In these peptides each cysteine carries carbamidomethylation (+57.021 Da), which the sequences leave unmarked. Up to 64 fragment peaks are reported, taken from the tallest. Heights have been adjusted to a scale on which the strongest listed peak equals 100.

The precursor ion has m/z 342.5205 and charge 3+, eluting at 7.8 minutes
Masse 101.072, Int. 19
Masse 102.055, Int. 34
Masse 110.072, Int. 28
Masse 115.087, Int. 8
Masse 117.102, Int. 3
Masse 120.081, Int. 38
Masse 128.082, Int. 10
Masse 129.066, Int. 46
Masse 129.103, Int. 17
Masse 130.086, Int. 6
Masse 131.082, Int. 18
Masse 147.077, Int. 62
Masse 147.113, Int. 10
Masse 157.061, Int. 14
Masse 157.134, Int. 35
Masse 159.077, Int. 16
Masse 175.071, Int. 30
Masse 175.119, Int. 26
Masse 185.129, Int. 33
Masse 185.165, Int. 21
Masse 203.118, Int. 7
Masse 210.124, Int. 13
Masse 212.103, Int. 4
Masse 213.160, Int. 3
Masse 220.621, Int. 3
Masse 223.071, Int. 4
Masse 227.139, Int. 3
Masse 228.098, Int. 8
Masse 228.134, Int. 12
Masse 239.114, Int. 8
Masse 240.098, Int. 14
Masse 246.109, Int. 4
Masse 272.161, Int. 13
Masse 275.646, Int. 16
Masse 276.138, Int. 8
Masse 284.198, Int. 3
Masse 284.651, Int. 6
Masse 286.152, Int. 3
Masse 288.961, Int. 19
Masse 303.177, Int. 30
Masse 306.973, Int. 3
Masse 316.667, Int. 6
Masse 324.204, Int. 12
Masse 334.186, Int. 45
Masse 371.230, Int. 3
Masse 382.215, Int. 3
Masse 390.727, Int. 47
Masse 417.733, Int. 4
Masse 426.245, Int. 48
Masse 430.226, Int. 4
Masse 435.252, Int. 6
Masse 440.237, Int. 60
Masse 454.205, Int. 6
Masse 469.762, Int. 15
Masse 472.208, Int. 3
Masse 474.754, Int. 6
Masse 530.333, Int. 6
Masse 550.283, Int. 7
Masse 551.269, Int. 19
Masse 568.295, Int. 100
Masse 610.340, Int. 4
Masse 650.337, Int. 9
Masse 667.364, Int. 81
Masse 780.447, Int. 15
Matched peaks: y1 +R = 175.119 | y2 +Q = 303.177 | y3 +H = 440.237 | y3²⁺ = 220.621 | y4 +Q = 568.295 | y4²⁺ = 284.651 | y5 +V = 667.364 | y5²⁺ = 334.186 | y6 +L = 780.447 | y6²⁺ = 390.727 | y7²⁺ +A = 426.245 | y8²⁺ +S = 469.762 | b2 +SS = 175.071 | b3 +A = 246.109 | y2-NH3 = 286.152 | y4-H2O = 550.283 | y4-NH3 = 551.269 | y4-NH3²⁺ = 276.138 | y5-NH3 = 650.337 | y6-NH3²⁺ = 382.215 | y7-NH3²⁺ = 417.733 | b2-H2O = 157.061 | b3-H2O = 228.098 | a2 = 147.077 | int SA-CO = 131.082 | int AL-CO = 157.134 | int SA = 159.077 | int AL = 185.129 | int LV-CO = 185.165 | int LV = 213.160 | int VQ = 228.134 | int SAL = 272.161 | int ALV = 284.198 | int SALV = 371.230 | Q immonium = 101.072 | H immonium = 110.072
Top candidate: SSALVQHQR - 0.99
Modifications: none
Chemical formula: C42H72N16O14
Error: -1.7 ppm
Intensity explained: 73%
Backbone bonds with an ion: 8 of 8

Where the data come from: The sample derives from Homo sapiens. The sample: strain: U2OS; material: cells; method: Q Exactive HF; fraction: F3. Digestion was done with trypsin. Fragmentation technique: HCD.